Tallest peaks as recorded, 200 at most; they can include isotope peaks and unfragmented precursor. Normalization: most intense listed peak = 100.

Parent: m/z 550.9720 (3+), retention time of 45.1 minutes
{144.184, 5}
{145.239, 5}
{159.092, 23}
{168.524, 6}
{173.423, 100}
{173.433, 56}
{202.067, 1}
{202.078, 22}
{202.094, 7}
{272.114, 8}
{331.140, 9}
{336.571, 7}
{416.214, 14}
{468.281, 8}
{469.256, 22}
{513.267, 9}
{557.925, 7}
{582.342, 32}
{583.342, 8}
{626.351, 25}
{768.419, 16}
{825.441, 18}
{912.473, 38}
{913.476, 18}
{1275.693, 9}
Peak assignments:
| m/z | ion |
|---|---|
| 469.26 | y3 |
| 582.34 | y4 |
| 768.42 | y5 |
| 825.44 | y6 |
| 912.47 | y7 |
| 416.21 | b4 |
| 513.27 | b5 |
| 626.35 | b6 |
| 331.14 | internal SGW |
| 468.28 | internal KEPL |
| 159.09 | Imm-W |
| 583.34 | y4 M+1 |
| 913.48 | y7 M+1 |
Top candidate: SAKEPLISGWLFFR
Match confidence: almost certain
Close rivals: none
Mods: none
Matched intensity: 51%
Bonds covered: 8 of 13
Neutral mass: 1649.894 Da

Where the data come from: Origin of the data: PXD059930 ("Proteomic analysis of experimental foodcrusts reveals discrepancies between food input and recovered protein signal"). Proteins were proteolysed with trypsin. The spectra come from Orbitrap Fusion, and fragmentation was by HCD.